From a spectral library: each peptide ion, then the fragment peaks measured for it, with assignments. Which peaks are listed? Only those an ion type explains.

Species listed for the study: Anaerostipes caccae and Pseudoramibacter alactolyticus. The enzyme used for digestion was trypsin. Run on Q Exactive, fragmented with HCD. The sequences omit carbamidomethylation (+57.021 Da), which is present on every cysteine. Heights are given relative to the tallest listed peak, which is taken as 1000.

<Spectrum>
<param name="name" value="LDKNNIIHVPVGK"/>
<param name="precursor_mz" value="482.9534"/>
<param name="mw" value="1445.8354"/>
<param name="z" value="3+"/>
<productMz>400.255 129.102 110.072 204.134 636.385 147.113 130.086 499.323 169.133 318.697 201.123 237.134 474.769 186.124 197.129 585.297 244.128 303.202 749.463 698.389 209.141 667.879 811.457 229.118 254.149 667.377 229.093</productMz>
<y>1000 635 529 492 255 192 183 173 153 131 129 118 114 112 111 110 109 104 103 102 93 84 84 83 79 73 73</y>
<label>"y4" "y1-H2O" "immonium H" "y2" "y6" "y1" "y1-NH3" "y5" "int VP-CO" "y6++" "a2" "int HV" "b8++" "y2-H2O" "int VP" "b5" "int DK" "y3" "y7" "b6" "int HV-CO" "y12++ isotope" "b7" "b2" "int PVG" "y12++" "int NN"</label>
</Spectrum>
Match confidence: 0.99

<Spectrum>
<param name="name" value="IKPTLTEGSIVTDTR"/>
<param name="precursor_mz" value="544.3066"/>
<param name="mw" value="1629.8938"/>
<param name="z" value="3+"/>
<productMz>591.309 276.166 492.242 704.399 848.445 927.512 909.505 201.123 242.186 173.128 391.195 175.118 199.107 1040.593 181.097 542.280 258.144 171.113 1060.514 158.092 573.299 840.467 187.144 791.428 1022.581 215.138</productMz>
<y>1000 961 631 224 192 184 159 156 124 112 111 94 91 77 77 73 69 68 64 63 61 60 60 56 54 52</y>
<label>"y5" "y2" "y4" "y6" "y8" "b9" "b9-H2O" "int SI" "b2" "int SI-CO" "y3" "y1" "int PT" "b10" "int PT-H2O" "int PTLTE" "int GSI" "int PT-CO" "y10-H2O" "y1-NH3" "y5-H2O" "b8" "int TL-CO" "y7" "b10-H2O" "int TL"</label>
</Spectrum>
Match confidence: 0.98

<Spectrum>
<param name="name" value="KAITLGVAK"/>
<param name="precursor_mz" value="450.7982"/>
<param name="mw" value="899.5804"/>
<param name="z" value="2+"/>
<productMz>84.081 129.102 86.097 772.493 72.081 147.113 701.457 218.150 588.370 442.286 130.087 101.108 374.240 200.139 183.113 197.129 317.218 487.322 272.160 254.150 683.441 313.223 371.228 215.140 182.129 385.243 584.371</productMz>
<y>1000 790 405 242 223 190 187 136 131 108 103 83 82 82 80 72 67 65 57 55 44 40 38 36 33 32 31</y>
<label>"immonium K-NH3" "y1-H2O" "immonium L/I" "y8" "immonium V" "y1" "y7" "y2" "y6" "precursor-NH3++" "y1-NH3" "a1" "y4" "b2" "b2-NH3" "int IT-H2O" "y3" "y5" "int TLG" "int TLG-H2O" "b7" "b3" "int TLGV" "int IT" "b2-H2O" "int ITLG" "b6"</label>
</Spectrum>
Match confidence: 0.99